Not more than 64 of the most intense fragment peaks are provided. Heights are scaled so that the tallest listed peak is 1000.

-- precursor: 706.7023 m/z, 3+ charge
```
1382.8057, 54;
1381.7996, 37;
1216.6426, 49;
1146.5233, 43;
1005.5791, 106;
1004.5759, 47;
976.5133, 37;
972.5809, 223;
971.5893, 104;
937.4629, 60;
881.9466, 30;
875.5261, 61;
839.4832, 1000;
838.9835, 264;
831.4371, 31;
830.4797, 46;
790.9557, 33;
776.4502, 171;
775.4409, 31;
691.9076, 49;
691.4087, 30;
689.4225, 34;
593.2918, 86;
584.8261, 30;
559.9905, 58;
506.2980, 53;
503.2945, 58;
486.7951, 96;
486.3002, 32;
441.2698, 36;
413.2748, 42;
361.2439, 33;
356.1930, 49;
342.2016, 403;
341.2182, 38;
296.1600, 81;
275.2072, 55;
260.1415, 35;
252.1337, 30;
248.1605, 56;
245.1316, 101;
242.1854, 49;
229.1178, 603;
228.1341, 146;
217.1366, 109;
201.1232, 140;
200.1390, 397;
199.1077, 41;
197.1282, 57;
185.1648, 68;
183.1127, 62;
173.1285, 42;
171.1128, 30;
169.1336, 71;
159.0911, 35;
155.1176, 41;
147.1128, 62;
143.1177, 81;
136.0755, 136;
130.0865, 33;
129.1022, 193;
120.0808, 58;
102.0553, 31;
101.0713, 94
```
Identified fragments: 101.0713 (Imm-Q) | 102.0553 (Imm-E) | 129.1022 (y(1)-H2O+) | 130.0865 (y(1)-NH3+) | 147.1128 (y(1)+) | 159.0911 (Imm-W) | 200.1390 (a(2)+) | 228.1341 (b(2)+) | 248.1605 (y(2)+) | 341.2182 (NLL internal) | 356.1930 (b(3)+) | 361.2439 (y(3)+) | 486.7951 (y(9)++) | 689.4225 (y(6)+) | 776.4502 (y(7)+) | 831.4371 (y(14)++) | 875.5261 (y(8)+) | 881.9466 (y(15)++) | 937.4629 (y(16)-NH3++) | 972.5809 (y(9)+) | 1146.5233 (b(9)+) | 1216.6426 (y(11)+)
Ranked matches: {"NLQTWMKDEPVSTNLLTK": "99%"}
Chemical formula: C93H152N24O30S; Precursor error: +1.1 ppm; Explained intensity: 30%; Bonds covered: 11 of 17; Residues the ladder does not order: N1-L2, W5-K7, D8-E9, T13-L15
Further peaks fit a co-eluting peptide: VELVPPTPAEIPTAIQSVKK [z=3] - 229.1178 (b(2)+) | 275.2072 (y(2)+) | 342.2016 (b(3)+) | 441.2698 (b(4)+) | 971.5893 (y(9)+) | 1381.7996 (y(13)+)

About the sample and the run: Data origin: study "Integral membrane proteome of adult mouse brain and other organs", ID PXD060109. The sample derives from Mus musculus. The sample: genotype: wild type; material: bladder; extract: integral membrane fraction (carbonate-extracted); time: adult. Protein digestion was performed with trypsin.